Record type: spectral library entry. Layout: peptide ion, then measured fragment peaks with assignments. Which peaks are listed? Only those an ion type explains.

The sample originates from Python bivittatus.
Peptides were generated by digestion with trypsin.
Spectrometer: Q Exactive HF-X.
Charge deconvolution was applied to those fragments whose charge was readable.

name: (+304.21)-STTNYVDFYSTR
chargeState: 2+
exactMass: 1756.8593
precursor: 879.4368
productMz: [120.08,136.08,158.09,175.12,259.14,305.21,346.17,363.20,392.25,493.29,526.26,673.33,708.39,788.36,843.45,870.93,871.45,970.52,1085.54,1232.61]
abundance: [8,15,6,21,5,12,6,5,13,6,5,100,16,7,5,5,19,9,25,5]
ann: ["imm F","imm Y","y1-NH3","y1","y2-NH3","cleaved tag","y3-NH3","y3","b1","b2","y4","y5","b4","y6","a5","parent-NH3++","b5","b6","b7","b8"]
Estimated confidence: 99%

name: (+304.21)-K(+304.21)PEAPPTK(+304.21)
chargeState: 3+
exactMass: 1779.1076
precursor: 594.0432
productMz: [305.21,451.32,552.37,649.42,709.52,737.52,746.47,817.51,935.62,963.61,1006.65,1034.65,1043.61,1131.70,1780.11]
abundance: [13,13,8,30,15,47,100,14,7,37,5,42,36,6,37]
ann: ["cleaved tag","y1","y2","y3","a1","b1","y4","y5","a3","b3","a4","b4","y7","b5","parent"]
Estimated confidence: 99%

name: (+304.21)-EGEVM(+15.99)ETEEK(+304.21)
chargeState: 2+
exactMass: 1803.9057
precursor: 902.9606
productMz: [305.21,406.26,434.26,451.32,580.36,592.33,620.32,691.39,709.40,719.39,802.43,810.45,921.48,931.47,939.49,1022.53,1032.52,1121.60,1161.56,1290.60,1307.66,1354.60,1804.91]
abundance: [9,5,20,20,12,5,24,21,9,19,7,14,5,9,8,15,5,8,7,9,11,5,100]
ann: ["cleaved tag","a1","b1","y1","y2","a3","b3","y3-H2O","y3","b4","b5-CH4SO","y4","y5-H2O","b6-CH4SO","y5","y6-CH4SO","b7-CH4SO","y7-CH4SO","b8-CH4SO","b9-CH4SO","y9-CH4SO","b9","parent"]
Estimated confidence: 99%

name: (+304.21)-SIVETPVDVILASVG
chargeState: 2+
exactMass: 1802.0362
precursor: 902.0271
productMz: [169.13,187.11,197.13,199.18,215.10,227.18,312.16,328.19,392.25,411.22,413.20,505.33,524.31,604.40,733.44,816.48,834.49,913.53,931.54,1030.61,1127.63,1145.64,1226.69,1244.70,1357.79]
abundance: [3,2,2,2,2,2,64,1,2,9,10,4,1,14,28,13,100,6,5,13,34,49,4,34,6]
ann: ["internal PV-CO","internal SV","internal PV","internal IL-CO","internal VD","internal IL","internal PVD","internal DVI","b1","internal PVDV","internal TPVD","b2","internal PVDVI","b3","b4","b5-H2O","b5","b6-H2O","b6","b7","b8-H2O","b8","b9-H2O","b9","b10"]
Estimated confidence: 99%

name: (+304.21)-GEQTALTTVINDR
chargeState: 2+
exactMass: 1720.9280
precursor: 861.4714
productMz: [175.12,305.21,362.24,491.28,517.27,619.34,720.39,773.41,791.42,818.44,904.51,931.52,1002.56,1005.56,1088.59,1103.61,1187.66,1231.67,1721.94]
abundance: [15,4,2,4,2,3,2,2,6,2,5,3,3,3,4,3,3,4,100]
ann: ["y1","cleaved tag","b1","b2","y4","b3","b4","b5-H2O","b5","y7","b6","y8","y9","b7","b8-H2O","y10","b9-H2O","y11","parent"]
Estimated confidence: 99%